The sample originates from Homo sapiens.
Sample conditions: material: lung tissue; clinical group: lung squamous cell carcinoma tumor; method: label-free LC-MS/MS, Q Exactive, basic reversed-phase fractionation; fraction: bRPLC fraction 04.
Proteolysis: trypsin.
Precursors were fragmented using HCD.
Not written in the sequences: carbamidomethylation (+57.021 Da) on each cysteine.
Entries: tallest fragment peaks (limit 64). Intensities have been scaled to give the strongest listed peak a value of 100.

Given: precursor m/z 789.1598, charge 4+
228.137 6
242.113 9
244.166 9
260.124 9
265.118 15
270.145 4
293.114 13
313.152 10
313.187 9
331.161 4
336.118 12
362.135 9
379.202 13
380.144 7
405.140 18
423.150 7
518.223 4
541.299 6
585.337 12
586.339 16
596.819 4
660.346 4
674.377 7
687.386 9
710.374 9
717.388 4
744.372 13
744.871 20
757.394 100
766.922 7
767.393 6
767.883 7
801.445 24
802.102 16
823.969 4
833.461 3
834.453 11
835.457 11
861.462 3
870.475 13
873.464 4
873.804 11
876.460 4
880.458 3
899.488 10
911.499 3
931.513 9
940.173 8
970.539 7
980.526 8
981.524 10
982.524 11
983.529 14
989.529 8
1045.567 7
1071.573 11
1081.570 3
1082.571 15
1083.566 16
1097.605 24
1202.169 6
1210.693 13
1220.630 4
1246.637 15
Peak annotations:
m/z 660.346: y5
m/z 757.394: y6 +P
m/z 379.202: y6++
m/z 870.475: y7 +I
m/z 1097.605: y9 +NL
m/z 1210.693: y10 +I
m/z 674.377: y11++ +H
m/z 931.513: y16++
m/z 1045.567: y18++ +LD
m/z 801.445: y21+++ +PSK
m/z 873.464: y23+++ +TD
m/z 940.173: y25+++ +SL
m/z 336.118: b2 +[Carbamyl]-YE
m/z 423.150: b3 +S
m/z 980.526: y17-NH3++
m/z 405.140: b3-H2O
m/z 518.223: b4-H2O
m/z 313.187: int(PSK)
m/z 541.299: int(PSKLD)
m/z 873.804: y23+++ iso1
First choice: [Carbamyl]-YESLTDPSKLDSGKELHINLIPNKQDR, 90%
Modified residues: carbamylation on the N-terminus
Mass error: -0.0 ppm
Matched intensity: 43%
Neutral mass: 3152.610 Da
Order not fixed by the main ion series: Y1-E2, T5-D6, P7-K9, L10-D11, S12-L16, N19-L20, N23-R27